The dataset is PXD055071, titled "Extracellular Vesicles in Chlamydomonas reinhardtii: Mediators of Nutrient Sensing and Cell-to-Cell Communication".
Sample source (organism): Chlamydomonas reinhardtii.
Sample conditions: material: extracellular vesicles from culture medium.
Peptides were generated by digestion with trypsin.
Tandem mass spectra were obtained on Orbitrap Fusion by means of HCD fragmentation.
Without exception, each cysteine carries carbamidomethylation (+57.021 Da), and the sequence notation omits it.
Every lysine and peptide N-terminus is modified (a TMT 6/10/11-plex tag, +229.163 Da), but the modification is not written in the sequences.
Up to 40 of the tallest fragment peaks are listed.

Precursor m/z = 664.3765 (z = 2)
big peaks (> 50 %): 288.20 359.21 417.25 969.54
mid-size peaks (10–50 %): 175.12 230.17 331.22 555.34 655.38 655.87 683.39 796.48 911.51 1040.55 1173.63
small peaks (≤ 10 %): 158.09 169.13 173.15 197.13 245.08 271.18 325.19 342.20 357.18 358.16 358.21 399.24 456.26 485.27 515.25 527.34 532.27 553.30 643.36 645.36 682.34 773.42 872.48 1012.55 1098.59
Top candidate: EPVQLDEIR
Confidence: 99%
Could also be: -
Monoisotopic mass: 1326.7346 Da; Mass error: +2.9 ppm; Intensity explained: 93%; Species: Chlamydomonas reinhardtii
Interpreted peaks: 175.12: y1, 288.20: y2, 417.25: y3, 532.27: y4, 645.36: y5, 773.42: y6, 872.48: y7, 969.54: y8, 485.27: y8²⁺, 359.21: b1, 456.26: b2, 555.34: b3, 683.39: b4, 796.48: b5, 911.51: b6, 1040.55: b7, 158.09: y1-NH3, 271.18: y2-NH3, 399.24: y3-H2O, 515.25: y4-NH3, 331.22: a1, 527.34: a3, 1012.55: a7, 655.38: p-H2O²⁺, 655.87: p-NH3²⁺, 169.13: int PV-CO, 197.13: int PV, 245.08: int DE, 325.19: int PVQ, 357.18: int QLD, 358.16: int LDE, 553.30: int PVQLD, 682.34: int PVQLDE, 230.17: tag ion